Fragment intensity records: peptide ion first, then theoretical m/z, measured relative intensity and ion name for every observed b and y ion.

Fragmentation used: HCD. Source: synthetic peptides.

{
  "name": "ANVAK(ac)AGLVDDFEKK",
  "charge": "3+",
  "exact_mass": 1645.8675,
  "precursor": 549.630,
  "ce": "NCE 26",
  "x": [147.113, 186.087, 275.208, 285.156, 299.171, 356.193, 391.190, 440.724, 497.266, 525.777, 526.298, 551.319, 561.295, 646.348, 654.357, 666.346, 681.867, 731.401, 767.441, 781.373, 788.422, 880.441, 993.525, 1050.547, 1121.584, 1291.689],
  "rel": [20, 390, 40, 100, 10, 30, 10, 50, 20, 70, 40, 30, 190, 529, 30, 40, 999, 679, 30, 130, 100, 120, 20, 130, 150, 10],
  "ann": ["y1", "b2", "y2", "b3", "b6^2", "b4", "y6^2", "y7^2", "y8^2", "y9^2", "b5", "y4", "y10^2", "y11^2", "b7", "y5", "y12^2", "y13^2", "b8", "y6", "y14^2", "y7", "y8", "y9", "y10", "y11"]
}

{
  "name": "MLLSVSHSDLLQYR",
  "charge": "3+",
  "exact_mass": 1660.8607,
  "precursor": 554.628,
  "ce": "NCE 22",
  "x": [245.132, 358.216, 466.241, 559.783, 579.325, 609.317, 652.833, 709.375, 765.917, 894.468],
  "rel": [220, 30, 20, 50, 20, 40, 310, 999, 220, 20],
  "ann": ["b2", "b3", "y3", "y9^2", "y4", "y10^2", "y11^2", "y12^2", "y13^2", "y7"]
}

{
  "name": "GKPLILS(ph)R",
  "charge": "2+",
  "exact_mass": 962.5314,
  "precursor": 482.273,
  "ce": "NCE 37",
  "x": [175.119, 186.124, 283.176, 568.285, 778.422],
  "rel": [470, 999, 90, 80, 120],
  "ann": ["y1", "b2", "b3", "y4", "y6"]
}

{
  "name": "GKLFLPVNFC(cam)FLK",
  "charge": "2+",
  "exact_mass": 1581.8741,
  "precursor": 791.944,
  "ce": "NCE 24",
  "x": [147.113, 186.124, 260.197, 299.208, 407.265, 446.276, 512.768, 559.360, 567.296, 569.310, 699.386, 714.364, 755.481, 763.434, 828.407, 927.476, 1024.528, 1137.613, 1284.681, 1323.692, 1397.765, 1436.776],
  "rel": [20, 160, 20, 100, 10, 160, 20, 460, 20, 20, 10, 20, 10, 10, 30, 20, 999, 210, 210, 10, 120, 20],
  "ann": ["y1", "b2", "y2", "b3", "y3", "b4", "y8^2", "b5", "y4", "y9^2", "y11^2", "y5", "b7", "y12^2", "y6", "y7", "y8", "y9", "y10", "b11", "y11", "b12"]
}

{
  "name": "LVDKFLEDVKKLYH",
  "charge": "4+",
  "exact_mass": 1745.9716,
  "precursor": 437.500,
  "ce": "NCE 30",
  "x": [156.077, 213.160, 280.663, 319.140, 328.187, 344.711, 394.245, 431.240, 432.224, 451.758, 456.282, 473.938, 512.280, 516.280, 545.303, 560.319, 572.822, 603.350, 646.356, 658.385, 688.414, 710.403, 716.434, 767.917, 787.482, 902.509, 1031.552, 1144.636],
  "rel": [879, 160, 40, 240, 20, 190, 999, 10, 170, 140, 20, 320, 589, 250, 749, 420, 420, 70, 829, 20, 200, 190, 10, 220, 40, 60, 70, 20],
  "ann": ["y1", "b2", "y4^2", "y2", "b3", "y5^2", "y6^2", "y10^3", "y3", "y7^2", "b4", "y11^3", "y12^3", "y8^2", "y13^3", "y4", "y9^2", "b5", "y10^2", "b11^2", "y5", "y11^2", "b6", "y12^2", "y6", "y7", "y8", "y9"]
}

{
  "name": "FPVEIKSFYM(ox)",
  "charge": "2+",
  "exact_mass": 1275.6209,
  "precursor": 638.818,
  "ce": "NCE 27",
  "x": [166.053, 245.128, 329.117, 344.197, 473.239, 476.185, 516.757, 556.295, 563.217, 565.284, 586.324, 691.312, 714.419, 801.451, 804.396, 933.439, 948.519, 1032.507, 1111.582, 1129.560],
  "rel": [300, 250, 120, 70, 110, 10, 20, 80, 30, 999, 60, 140, 20, 40, 200, 400, 60, 430, 140, 90],
  "ann": ["y1", "b2", "y2", "b3", "b4", "y3", "y8^2", "b9^2", "y4", "y9^2", "b5", "y5", "b6", "b7", "y6", "y7", "b8", "y8", "b9", "y9"]
}

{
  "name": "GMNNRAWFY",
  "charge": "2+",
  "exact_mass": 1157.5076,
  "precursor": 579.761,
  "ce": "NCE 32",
  "x": [182.081, 189.069, 303.112, 329.150, 415.690, 489.224, 573.256, 644.293, 742.367, 830.373, 856.410, 970.453, 977.441],
  "rel": [639, 50, 10, 410, 60, 70, 230, 370, 40, 999, 100, 440, 390],
  "ann": ["y1", "b2", "b3", "y2", "b7^2", "b8^2", "b5", "b6", "y5", "b7", "y6", "y7", "b8"]
}

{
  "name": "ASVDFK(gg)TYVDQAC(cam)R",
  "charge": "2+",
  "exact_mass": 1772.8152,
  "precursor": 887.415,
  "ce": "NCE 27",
  "x": [175.119, 335.150, 373.172, 406.187, 520.240, 534.245, 627.798, 649.272, 701.333, 748.341, 758.846, 762.378, 808.380, 863.426, 911.404, 1012.452, 1026.489, 1125.557, 1254.590, 1401.658, 1516.685],
  "rel": [70, 90, 120, 120, 60, 220, 120, 330, 230, 220, 150, 210, 150, 70, 490, 999, 70, 90, 330, 80, 110],
  "ann": ["y1", "y2", "b4", "y3", "b5", "y4", "y9^2", "y5", "y10^2", "y6", "y11^2", "b6", "y12^2", "b7", "y7", "y8", "b8", "b9", "y9", "y10", "y11"]
}

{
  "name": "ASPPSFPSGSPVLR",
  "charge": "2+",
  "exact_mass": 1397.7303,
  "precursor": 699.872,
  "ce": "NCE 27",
  "x": [572.311, 587.282, 620.838, 812.462, 959.531, 1046.563, 1143.616],
  "rel": [20, 30, 999, 130, 20, 20, 50],
  "ann": ["y11^2", "b6", "y12^2", "y8", "y9", "y10", "y11"]
}

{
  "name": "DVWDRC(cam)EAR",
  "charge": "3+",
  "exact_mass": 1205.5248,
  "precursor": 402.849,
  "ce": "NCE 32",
  "x": [175.119, 215.103, 246.156, 346.169, 375.199, 403.682, 496.722, 535.229, 546.256],
  "rel": [150, 60, 290, 260, 30, 270, 999, 100, 20],
  "ann": ["y1", "b2", "y2", "y5^2", "y3", "y6^2", "y7^2", "y4", "y8^2"]
}

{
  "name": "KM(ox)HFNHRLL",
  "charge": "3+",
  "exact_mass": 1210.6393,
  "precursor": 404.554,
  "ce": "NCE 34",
  "x": [132.102, 207.102, 245.186, 269.677, 276.138, 280.636, 326.698, 337.658, 400.232, 401.287, 406.187, 413.197, 468.762, 484.238, 538.346, 542.279, 560.265, 652.389, 799.457, 936.516],
  "rel": [210, 40, 60, 310, 40, 30, 110, 40, 170, 370, 20, 120, 999, 40, 599, 180, 30, 440, 400, 20],
  "ann": ["y1", "b3^2", "y2", "y4^2", "b2", "b4^2", "y5^2", "b5^2", "y6^2", "y3", "b6^2", "b3", "y7^2", "b7^2", "y4", "y8^2", "b4", "y5", "y6", "y7"]
}